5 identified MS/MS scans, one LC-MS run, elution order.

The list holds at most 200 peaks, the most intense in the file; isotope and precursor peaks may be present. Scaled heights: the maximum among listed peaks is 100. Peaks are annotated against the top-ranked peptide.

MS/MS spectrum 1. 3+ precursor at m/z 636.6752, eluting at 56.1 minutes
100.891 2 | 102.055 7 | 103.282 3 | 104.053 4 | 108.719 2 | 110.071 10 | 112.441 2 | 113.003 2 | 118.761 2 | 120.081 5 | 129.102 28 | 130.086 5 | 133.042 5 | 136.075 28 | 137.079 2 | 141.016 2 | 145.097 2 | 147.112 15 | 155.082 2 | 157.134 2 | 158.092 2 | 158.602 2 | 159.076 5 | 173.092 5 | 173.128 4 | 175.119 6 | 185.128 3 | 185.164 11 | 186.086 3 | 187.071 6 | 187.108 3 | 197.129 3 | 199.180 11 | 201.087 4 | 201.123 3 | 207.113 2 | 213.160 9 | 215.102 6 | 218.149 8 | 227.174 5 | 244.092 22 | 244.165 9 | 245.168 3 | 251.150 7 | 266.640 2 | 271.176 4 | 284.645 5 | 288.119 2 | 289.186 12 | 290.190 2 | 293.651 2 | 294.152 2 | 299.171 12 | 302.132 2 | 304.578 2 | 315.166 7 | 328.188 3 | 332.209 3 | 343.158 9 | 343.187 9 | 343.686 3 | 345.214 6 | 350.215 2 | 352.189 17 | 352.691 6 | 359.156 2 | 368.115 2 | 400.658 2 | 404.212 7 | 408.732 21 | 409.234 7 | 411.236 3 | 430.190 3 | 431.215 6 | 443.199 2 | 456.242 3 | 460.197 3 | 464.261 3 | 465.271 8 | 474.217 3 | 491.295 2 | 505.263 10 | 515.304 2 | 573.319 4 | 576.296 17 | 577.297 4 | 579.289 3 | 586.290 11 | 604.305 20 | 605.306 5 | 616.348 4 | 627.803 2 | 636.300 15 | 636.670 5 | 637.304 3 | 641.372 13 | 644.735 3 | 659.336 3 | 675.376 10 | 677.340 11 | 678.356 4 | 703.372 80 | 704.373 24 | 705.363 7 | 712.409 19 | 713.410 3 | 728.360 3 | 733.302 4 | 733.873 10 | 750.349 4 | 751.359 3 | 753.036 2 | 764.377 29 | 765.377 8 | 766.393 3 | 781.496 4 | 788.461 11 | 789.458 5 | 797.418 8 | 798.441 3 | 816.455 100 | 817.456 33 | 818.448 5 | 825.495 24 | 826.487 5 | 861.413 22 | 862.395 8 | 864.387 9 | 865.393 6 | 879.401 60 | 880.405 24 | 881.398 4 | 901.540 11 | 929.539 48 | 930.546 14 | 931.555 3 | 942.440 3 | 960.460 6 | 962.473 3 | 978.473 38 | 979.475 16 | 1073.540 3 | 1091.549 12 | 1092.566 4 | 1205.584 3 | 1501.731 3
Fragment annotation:
m/z 147.112: y1 +K
m/z 218.149: y2 +A
m/z 289.186: y3 +A
m/z 145.097: y3 2+
m/z 404.212: y4 +D
m/z 505.263: y5 +T
m/z 576.296: y6 +A
m/z 677.340: y7 +T
m/z 764.377: y8 +S
m/z 879.401: y9 +D
m/z 978.473: y10 +V
m/z 1091.549: y11 +I
m/z 604.305: b6
m/z 703.372: b7 +V
m/z 352.189: b7 2+
m/z 816.455: b8 +L
m/z 408.732: b8 2+
m/z 929.539: b9 +I
m/z 465.271: b9 2+
m/z 129.102: y1-H2O
m/z 130.086: y1-NH3
m/z 201.123: y2-NH3
m/z 271.176: y3-H2O
m/z 659.336: y7-H2O
m/z 960.460: y10-H2O
m/z 1073.540: y11-H2O
m/z 766.393: y16-NH3 2+
m/z 586.290: b6-H2O
m/z 293.651: b6-H2O 2+
m/z 343.187: b7-H2O 2+
m/z 798.441: b8-H2O
m/z 675.376: a7
m/z 788.461: a8
m/z 901.540: a9
m/z 155.082: internal TA-H2O
m/z 159.076: internal TG
m/z 173.092: internal TA
m/z 185.164: internal VL-CO
m/z 187.071: internal DA
m/z 187.108: internal VD-CO
m/z 199.180: internal LI-CO
m/z 213.160: internal VL
m/z 215.102: internal VD
m/z 227.174: internal LI
m/z 288.119: internal ATD
m/z 302.132: internal VDS
m/z 328.188: internal IVD
m/z 359.156: internal ATDA
m/z 290.190: y3 iso1
m/z 294.152: b6-H2O 2+ iso1
m/z 343.686: b7-H2O 2+ iso1
m/z 352.691: b7 2+ iso1
m/z 409.234: b8 2+ iso1
m/z 577.297: y6 iso1
m/z 605.306: b6 iso1
m/z 704.373: b7 iso1
m/z 765.377: y8 iso1
m/z 789.458: a8 iso1
m/z 817.456: b8 iso1
m/z 880.405: y9 iso1
m/z 930.546: b9 iso1
m/z 931.555: b9 iso2
m/z 979.475: y10 iso1
Best hit: RTTGSTVLIVDSTATDAAK at M+1 [99%]
Calculated monoisotopic mass: 1906.0007 Da; Protein's organism: Marchantia polymorpha

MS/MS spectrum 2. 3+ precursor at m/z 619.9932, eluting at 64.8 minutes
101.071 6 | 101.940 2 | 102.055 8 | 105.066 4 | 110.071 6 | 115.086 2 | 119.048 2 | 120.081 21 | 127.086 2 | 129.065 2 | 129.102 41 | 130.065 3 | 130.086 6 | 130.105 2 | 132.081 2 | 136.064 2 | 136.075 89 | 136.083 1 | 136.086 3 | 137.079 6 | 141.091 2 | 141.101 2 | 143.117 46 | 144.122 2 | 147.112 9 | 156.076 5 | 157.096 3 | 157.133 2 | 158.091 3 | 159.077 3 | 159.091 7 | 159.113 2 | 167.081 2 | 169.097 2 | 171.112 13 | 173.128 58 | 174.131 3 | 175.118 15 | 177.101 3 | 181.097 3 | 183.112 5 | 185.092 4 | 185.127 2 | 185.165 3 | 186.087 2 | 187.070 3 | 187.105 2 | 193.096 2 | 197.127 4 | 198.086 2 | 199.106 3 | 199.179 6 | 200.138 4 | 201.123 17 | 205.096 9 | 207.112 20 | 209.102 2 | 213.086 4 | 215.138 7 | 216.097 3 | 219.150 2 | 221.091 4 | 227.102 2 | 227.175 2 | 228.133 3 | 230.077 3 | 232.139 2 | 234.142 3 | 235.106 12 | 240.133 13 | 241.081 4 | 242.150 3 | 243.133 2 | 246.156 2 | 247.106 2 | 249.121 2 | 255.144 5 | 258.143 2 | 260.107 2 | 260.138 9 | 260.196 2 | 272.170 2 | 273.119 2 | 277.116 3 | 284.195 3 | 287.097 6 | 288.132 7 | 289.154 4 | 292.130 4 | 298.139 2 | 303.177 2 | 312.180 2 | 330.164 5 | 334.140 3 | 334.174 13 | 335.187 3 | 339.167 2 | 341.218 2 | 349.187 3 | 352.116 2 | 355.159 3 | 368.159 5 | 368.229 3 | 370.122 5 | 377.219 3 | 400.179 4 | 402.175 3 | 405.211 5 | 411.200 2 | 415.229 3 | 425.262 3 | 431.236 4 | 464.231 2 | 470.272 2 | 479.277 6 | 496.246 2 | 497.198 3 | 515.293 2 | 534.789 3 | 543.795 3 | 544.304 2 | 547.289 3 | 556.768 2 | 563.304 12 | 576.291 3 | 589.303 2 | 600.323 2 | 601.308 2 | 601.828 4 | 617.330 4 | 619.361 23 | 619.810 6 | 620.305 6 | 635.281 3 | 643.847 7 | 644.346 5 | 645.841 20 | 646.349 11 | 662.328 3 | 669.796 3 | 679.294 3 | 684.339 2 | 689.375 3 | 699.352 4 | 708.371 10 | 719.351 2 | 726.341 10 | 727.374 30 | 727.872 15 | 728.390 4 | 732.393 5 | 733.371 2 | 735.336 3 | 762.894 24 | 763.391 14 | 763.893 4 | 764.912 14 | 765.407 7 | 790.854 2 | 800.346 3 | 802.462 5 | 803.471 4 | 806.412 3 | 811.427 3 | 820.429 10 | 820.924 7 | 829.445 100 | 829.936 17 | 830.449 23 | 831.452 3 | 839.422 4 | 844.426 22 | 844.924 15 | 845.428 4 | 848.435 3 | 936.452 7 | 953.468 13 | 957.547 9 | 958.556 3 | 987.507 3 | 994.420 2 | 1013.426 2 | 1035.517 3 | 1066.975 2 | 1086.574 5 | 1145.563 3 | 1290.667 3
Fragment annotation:
m/z 175.118: y1 +R
m/z 303.177: y2 +Q
m/z 431.236: y3 +Q
m/z 732.393: y6 +STI
m/z 829.445: y7 +P
m/z 415.229: y7 2+
m/z 957.547: y8 +K
m/z 479.277: y8 2+
m/z 1086.574: y9 +E
m/z 543.795: y9 2+
m/z 617.330: y10 2+ +F
m/z 1290.667: y11 +G
m/z 645.841: y11 2+
m/z 727.374: y12 2+ +Y
m/z 762.894: y13 2+ +A
m/z 844.426: y14 2+ +Y
m/z 171.112: b2 +GI
m/z 334.174: b3 +Y
m/z 405.211: b4 +A
m/z 158.091: y1-NH3
m/z 811.427: y7-H2O
m/z 470.272: y8-H2O 2+
m/z 534.789: y9-H2O 2+
m/z 143.117: a2
m/z 377.219: a4
m/z 157.096: internal PS-CO
m/z 167.081: internal PS-H2O
m/z 177.101: internal GF-CO
m/z 185.092: internal PS
m/z 193.096: internal YG-CO
m/z 197.127: internal TI-H2O
m/z 205.096: internal GF
m/z 207.112: internal YA-CO
m/z 215.138: internal TI
m/z 221.091: internal YG
m/z 235.106: internal YA
m/z 240.133: internal EK-H2O
m/z 242.150: internal IQ
m/z 249.121: internal FE-CO
m/z 258.143: internal EK
m/z 277.116: internal FE
m/z 292.130: internal AYG
m/z 334.140: internal GFE
m/z 368.159: internal YGF
m/z 497.198: internal YGFE
m/z 101.071: immonium Q
m/z 102.055: immonium E
m/z 120.081: immonium F
m/z 136.075: immonium Y
m/z 137.079: immonium Y iso1
m/z 144.122: a2 iso1
m/z 727.872: y12 2+ iso1
m/z 763.391: y13 2+ iso1
m/z 763.893: y13 2+ iso2
m/z 830.449: y7 iso1
m/z 831.452: y7 iso2
m/z 844.924: y14 2+ iso1
m/z 845.428: y14 2+ iso2
m/z 958.556: y8 iso1
Best hit: GIYAYGFEKPSTIQQR [90%]
Calculated monoisotopic mass: 1856.9421 Da; Protein's organism: Marchantia polymorpha

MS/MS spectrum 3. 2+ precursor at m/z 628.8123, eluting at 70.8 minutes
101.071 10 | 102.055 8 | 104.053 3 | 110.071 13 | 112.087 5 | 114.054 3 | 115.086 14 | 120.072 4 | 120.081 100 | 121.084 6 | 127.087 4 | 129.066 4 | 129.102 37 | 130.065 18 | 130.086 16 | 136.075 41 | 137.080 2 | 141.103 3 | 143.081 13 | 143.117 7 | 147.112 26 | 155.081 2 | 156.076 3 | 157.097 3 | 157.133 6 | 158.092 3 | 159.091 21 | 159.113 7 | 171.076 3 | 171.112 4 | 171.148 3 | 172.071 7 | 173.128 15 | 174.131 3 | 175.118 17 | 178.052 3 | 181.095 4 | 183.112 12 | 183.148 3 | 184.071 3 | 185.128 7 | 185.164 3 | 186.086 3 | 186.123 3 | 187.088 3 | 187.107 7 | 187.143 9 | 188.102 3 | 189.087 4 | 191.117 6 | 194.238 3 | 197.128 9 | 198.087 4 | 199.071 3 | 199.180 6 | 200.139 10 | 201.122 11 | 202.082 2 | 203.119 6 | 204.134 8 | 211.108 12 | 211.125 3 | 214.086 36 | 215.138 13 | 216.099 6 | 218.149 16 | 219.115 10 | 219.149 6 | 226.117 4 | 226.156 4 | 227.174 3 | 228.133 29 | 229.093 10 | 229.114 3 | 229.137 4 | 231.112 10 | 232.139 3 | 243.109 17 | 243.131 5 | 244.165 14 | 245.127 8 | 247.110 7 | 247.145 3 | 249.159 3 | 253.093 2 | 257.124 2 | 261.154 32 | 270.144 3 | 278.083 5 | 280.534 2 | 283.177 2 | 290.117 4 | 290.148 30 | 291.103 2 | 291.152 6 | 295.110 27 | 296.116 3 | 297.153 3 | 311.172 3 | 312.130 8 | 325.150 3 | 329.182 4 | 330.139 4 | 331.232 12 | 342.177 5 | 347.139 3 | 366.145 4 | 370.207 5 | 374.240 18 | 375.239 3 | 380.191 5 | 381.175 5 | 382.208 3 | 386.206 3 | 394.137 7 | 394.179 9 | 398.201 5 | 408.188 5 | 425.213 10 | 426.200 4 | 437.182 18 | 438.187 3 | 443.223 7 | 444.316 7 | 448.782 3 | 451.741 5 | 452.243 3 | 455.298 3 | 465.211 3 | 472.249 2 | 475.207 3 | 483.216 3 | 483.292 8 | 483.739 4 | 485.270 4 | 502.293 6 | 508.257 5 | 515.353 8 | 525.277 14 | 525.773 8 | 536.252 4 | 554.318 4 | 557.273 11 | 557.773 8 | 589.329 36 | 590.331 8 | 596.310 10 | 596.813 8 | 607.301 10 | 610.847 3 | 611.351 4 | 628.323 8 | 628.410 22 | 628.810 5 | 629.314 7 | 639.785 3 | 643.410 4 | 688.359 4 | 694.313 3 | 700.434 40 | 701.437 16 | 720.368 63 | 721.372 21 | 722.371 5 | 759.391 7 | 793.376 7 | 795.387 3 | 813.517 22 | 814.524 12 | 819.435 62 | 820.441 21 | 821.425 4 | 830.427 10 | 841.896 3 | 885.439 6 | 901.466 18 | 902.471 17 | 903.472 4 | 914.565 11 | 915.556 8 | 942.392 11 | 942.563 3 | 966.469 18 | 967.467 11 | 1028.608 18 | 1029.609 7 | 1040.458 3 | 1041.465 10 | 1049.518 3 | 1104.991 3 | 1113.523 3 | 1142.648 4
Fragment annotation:
m/z 147.112: y1 +K
m/z 204.134: y2 +G
m/z 261.154: y3 +G
m/z 374.240: y4 +L
m/z 502.293: y5 +Q
m/z 589.329: y6 +S
m/z 720.368: y7 +M
m/z 819.435: y8 +V
m/z 966.469: y9 +M[+15.9949]
m/z 483.739: y9 2+
m/z 557.273: y10 2+ +F
m/z 143.081: b2 +AA
m/z 290.148: b3 +F
m/z 437.182: b4 +M[+15.9949]
m/z 536.252: b5 +V
m/z 129.102: y1-H2O
m/z 130.086: y1-NH3
m/z 186.123: y2-H2O
m/z 187.107: y2-NH3
m/z 485.270: y5-NH3
m/z 902.471: y9-CH4SO
m/z 451.741: y9-CH4SO 2+
m/z 525.277: y10-CH4SO 2+
m/z 115.086: a2
m/z 508.257: a5
m/z 596.310: precursor-CH4SO 2+
m/z 228.133: internal LGG
m/z 311.172: internal SQL-H2O
m/z 329.182: internal SQL
m/z 347.139: internal MSQ
m/z 366.145: internal AFM[+15.9949]
m/z 394.179: internal FM[+15.9949]V
m/z 101.071: immonium Q
m/z 104.053: immonium M
m/z 120.081: immonium F
m/z 121.084: immonium F iso1
m/z 229.137: internal LGG iso1
m/z 291.152: b3 iso1
m/z 375.239: y4 iso1
m/z 438.187: b4 iso1
m/z 452.243: y9-CH4SO 2+ iso1
m/z 557.773: y10 2+ iso1
m/z 590.331: y6 iso1
m/z 596.813: precursor-CH4SO 2+ iso1
m/z 721.372: y7 iso1
m/z 722.371: y7 iso2
m/z 820.441: y8 iso1
m/z 903.472: y9-CH4SO iso1
m/z 967.467: y9 iso1
Best hit: AAFM[+15.9949]VMSQLGGK at M+1 [99%]
Calculated monoisotopic mass: 1254.6101 Da

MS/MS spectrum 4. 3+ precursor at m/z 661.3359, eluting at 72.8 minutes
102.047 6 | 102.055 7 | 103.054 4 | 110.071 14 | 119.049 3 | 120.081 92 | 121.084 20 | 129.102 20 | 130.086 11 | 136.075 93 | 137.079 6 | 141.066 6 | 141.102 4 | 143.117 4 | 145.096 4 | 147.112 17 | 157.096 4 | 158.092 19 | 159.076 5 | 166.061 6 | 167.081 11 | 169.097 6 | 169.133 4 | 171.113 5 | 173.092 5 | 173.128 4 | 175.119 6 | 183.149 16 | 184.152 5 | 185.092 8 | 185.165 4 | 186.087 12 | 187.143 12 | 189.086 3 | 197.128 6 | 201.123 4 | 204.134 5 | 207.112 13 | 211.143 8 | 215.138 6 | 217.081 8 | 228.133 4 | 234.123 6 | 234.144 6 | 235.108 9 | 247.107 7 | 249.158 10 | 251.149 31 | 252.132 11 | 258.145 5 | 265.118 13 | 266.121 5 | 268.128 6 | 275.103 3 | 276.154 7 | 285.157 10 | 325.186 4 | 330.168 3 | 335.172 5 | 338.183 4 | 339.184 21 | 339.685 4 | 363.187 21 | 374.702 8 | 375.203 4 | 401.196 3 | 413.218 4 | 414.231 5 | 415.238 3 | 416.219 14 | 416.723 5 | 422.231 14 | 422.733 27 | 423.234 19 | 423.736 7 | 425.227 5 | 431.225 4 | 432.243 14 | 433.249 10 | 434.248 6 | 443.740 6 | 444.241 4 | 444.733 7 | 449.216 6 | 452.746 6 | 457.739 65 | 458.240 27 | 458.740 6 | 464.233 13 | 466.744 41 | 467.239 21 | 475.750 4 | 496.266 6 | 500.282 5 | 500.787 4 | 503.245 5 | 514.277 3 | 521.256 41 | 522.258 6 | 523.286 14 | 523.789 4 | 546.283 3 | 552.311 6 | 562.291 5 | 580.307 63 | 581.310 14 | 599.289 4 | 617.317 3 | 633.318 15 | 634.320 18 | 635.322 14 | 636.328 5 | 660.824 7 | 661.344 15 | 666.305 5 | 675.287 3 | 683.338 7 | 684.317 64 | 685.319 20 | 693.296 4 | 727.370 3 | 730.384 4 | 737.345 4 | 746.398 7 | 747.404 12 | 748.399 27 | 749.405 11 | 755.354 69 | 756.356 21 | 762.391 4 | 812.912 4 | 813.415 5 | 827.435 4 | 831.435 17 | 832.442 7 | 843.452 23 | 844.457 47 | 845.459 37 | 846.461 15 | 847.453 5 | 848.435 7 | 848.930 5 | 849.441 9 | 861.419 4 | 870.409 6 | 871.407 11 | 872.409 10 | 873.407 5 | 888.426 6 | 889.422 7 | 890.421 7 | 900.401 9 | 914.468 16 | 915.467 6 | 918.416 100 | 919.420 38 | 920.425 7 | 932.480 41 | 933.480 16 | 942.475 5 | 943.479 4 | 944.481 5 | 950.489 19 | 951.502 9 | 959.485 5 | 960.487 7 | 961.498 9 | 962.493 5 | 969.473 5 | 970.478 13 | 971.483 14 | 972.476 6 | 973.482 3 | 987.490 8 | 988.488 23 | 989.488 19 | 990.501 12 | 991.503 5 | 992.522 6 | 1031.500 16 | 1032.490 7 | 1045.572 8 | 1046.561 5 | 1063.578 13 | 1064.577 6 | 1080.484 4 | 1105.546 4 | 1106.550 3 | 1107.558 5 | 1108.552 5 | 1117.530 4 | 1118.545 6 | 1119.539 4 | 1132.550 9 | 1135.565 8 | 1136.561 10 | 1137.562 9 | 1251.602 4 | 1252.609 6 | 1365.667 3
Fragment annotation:
m/z 147.112: y1 +K
m/z 276.154: y2 +E
m/z 363.187: y3 +S
m/z 464.233: y4 +T
m/z 521.256: y5 +G
m/z 684.317: y6 +Y
m/z 755.354: y7 +A
m/z 918.416: y8 +Y
m/z 1031.500: y9 +L
m/z 1132.550: y10 +T
m/z 251.149: b2 +LH
m/z 338.183: b3 +S
m/z 580.307: b5 +EL
m/z 339.184: b6 2+ +P
m/z 748.399: b7 +A
m/z 374.702: b7 2+
m/z 849.441: b8 +T
m/z 425.227: b8 2+
m/z 950.489: b9 +T
m/z 475.750: b9 2+
m/z 1063.578: b10 +L
m/z 129.102: y1-H2O
m/z 130.086: y1-NH3
m/z 258.145: y2-H2O
m/z 173.092: y3-H2O 2+
m/z 503.245: y5-H2O
m/z 666.305: y6-H2O
m/z 737.345: y7-H2O
m/z 900.401: y8-H2O
m/z 449.216: b4-H2O
m/z 562.291: b5-H2O
m/z 730.384: b7-H2O
m/z 831.435: b8-H2O
m/z 416.219: b8-H2O 2+
m/z 932.480: b9-H2O
m/z 466.744: b9-H2O 2+
m/z 1045.572: b10-H2O
m/z 523.286: b10-H2O 2+
m/z 552.311: a5
m/z 141.066: internal GT-H2O
m/z 141.102: internal PA-CO
m/z 159.076: internal GT
m/z 169.097: internal PA
m/z 183.149: internal LP-CO
m/z 187.143: internal TL-CO
m/z 189.086: internal TS
m/z 197.128: internal TL-H2O
m/z 207.112: internal YA-CO
m/z 211.143: internal LP
m/z 215.138: internal TL
m/z 217.081: internal SE
m/z 235.108: internal YA
m/z 102.055: immonium E
m/z 110.071: immonium H
m/z 136.075: immonium Y
m/z 137.079: immonium Y iso1
m/z 184.152: internal LP-CO iso1
m/z 339.685: b6 2+ iso1
m/z 375.203: b7 2+ iso1
m/z 416.723: b8-H2O 2+ iso1
m/z 522.258: y5 iso1
m/z 523.789: b10-H2O 2+ iso1
m/z 581.310: b5 iso1
m/z 685.319: y6 iso1
m/z 749.405: b7 iso1
m/z 756.356: y7 iso1
m/z 832.442: b8-H2O iso1
m/z 919.420: y8 iso1
m/z 920.425: y8 iso2
m/z 933.480: b9-H2O iso1
m/z 1064.577: b10 iso1
Best hit: LHSELPATTLYAYGTSEK at M+1 [99%]
Calculated monoisotopic mass: 1979.9840 Da; Protein's organism: Marchantia polymorpha

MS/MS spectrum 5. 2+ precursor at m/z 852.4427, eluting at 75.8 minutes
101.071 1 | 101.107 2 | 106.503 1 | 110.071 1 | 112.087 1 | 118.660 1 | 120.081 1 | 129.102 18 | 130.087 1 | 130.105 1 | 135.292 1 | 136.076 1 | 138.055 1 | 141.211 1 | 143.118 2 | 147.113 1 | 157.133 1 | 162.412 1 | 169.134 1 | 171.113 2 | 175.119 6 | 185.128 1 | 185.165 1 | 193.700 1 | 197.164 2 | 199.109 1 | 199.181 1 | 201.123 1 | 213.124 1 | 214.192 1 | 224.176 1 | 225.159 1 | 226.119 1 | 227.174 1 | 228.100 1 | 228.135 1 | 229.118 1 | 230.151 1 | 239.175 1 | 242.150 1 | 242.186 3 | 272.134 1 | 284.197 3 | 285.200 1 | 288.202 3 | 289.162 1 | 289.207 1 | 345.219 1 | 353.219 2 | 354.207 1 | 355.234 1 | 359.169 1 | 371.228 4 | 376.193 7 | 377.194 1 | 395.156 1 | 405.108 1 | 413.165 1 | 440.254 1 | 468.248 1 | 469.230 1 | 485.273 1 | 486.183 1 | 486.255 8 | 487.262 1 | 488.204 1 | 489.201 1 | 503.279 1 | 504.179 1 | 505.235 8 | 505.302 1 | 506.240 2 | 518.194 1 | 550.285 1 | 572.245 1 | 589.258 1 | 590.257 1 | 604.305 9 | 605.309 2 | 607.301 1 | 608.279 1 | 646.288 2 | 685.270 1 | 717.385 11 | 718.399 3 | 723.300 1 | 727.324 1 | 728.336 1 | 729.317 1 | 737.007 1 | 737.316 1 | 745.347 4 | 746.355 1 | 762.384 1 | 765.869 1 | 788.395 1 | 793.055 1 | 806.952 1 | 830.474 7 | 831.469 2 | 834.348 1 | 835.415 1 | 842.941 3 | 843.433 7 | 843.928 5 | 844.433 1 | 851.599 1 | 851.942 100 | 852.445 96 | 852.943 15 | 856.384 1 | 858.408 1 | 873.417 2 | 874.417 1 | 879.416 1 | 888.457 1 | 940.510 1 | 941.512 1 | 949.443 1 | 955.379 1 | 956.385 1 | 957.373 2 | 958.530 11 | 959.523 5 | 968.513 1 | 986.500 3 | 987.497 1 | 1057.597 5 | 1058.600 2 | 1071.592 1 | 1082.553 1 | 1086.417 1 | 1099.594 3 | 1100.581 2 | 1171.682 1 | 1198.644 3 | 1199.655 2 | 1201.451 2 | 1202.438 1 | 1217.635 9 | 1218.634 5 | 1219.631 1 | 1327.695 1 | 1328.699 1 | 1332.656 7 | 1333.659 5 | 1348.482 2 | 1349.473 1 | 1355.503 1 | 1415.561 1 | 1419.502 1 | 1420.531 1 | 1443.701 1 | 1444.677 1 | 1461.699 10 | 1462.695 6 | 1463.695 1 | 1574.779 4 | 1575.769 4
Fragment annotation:
m/z 175.119: y1 +R
m/z 289.162: y2 +N
m/z 376.193: y3 +S
m/z 505.235: y4 +E
m/z 604.305: y5 +V
m/z 717.385: y6 +L
m/z 830.474: y7 +L
m/z 958.530: y8 +Q
m/z 1057.597: y9 +V
m/z 1217.635: y10 +C[+57.0215]
m/z 1332.656: y11 +D
m/z 1461.699: y12 +E
m/z 1574.779: y13 +L
m/z 242.186: b2 +KL
m/z 371.228: b3 +E
m/z 486.255: b4 +D
m/z 646.288: b5 +C[+57.0215]
m/z 745.347: b6 +V
m/z 873.417: b7 +Q
m/z 986.500: b8 +L
m/z 1099.594: b9 +L
m/z 1198.644: b10 +V
m/z 1327.695: b11 +E
m/z 272.134: y2-NH3
m/z 359.169: y3-NH3
m/z 488.204: y4-NH3
m/z 940.510: y8-H2O
m/z 941.512: y8-NH3
m/z 1443.701: y12-H2O
m/z 1444.677: y12-NH3
m/z 224.176: b2-H2O
m/z 225.159: b2-NH3
m/z 353.219: b3-H2O
m/z 468.248: b4-H2O
m/z 469.230: b4-NH3
m/z 856.384: b7-NH3
m/z 1082.553: b9-NH3
m/z 101.107: a1
m/z 214.192: a2
m/z 1071.592: a9
m/z 842.941: precursor-H2O 2+
m/z 843.433: precursor-NH3 2+
m/z 851.942: precursor 2+
m/z 199.181: internal LL-CO
m/z 201.123: internal VE-CO
m/z 227.174: internal LL
m/z 228.135: internal VQ
m/z 229.118: internal VE
m/z 242.150: internal QL
m/z 355.234: internal QLL
m/z 405.108: internal EDC[+57.0215]
m/z 504.179: internal EDC[+57.0215]V
m/z 518.194: internal LEDC[+57.0215]
m/z 101.071: immonium Q
m/z 112.087: immonium R-NH3
m/z 377.194: y3 iso1
m/z 487.262: b4 iso1
m/z 506.240: y4 iso1
m/z 605.309: y5 iso1
m/z 746.355: b6 iso1
m/z 831.469: y7 iso1
m/z 843.928: precursor-NH3 2+ iso1
m/z 844.433: precursor-NH3 2+ iso2
m/z 852.445: precursor 2+ iso1
m/z 852.943: precursor 2+ iso2
m/z 874.417: b7 iso1
m/z 987.497: b8 iso1
m/z 1058.600: y9 iso1
m/z 1199.655: b10 iso1
m/z 1218.634: y10 iso1
m/z 1219.631: y10 iso2
m/z 1328.699: b11 iso1
m/z 1333.659: y11 iso1
m/z 1462.695: y12 iso1
m/z 1463.695: y12 iso2
Best hit: KLEDC[+57.0215]VQLLVESNR at M+1 [99%]
Calculated monoisotopic mass: 1701.8720 Da

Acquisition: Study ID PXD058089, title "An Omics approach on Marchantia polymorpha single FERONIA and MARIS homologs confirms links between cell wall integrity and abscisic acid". organism=Marchantia polymorpha. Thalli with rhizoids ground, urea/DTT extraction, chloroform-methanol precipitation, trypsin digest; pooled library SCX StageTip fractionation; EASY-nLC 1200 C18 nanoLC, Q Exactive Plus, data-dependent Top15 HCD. Conditions of this sample: run type: fraction series; material: thallus with rhizoids; pooled conditions: Tak-1, Tak-2, Mpfer-1, Mpmri-1; extract: strong cation exchange fractionation; fraction: SCX fraction 8. The enzyme used for digestion was trypsin. Acquired on Q Exactive Plus with HCD.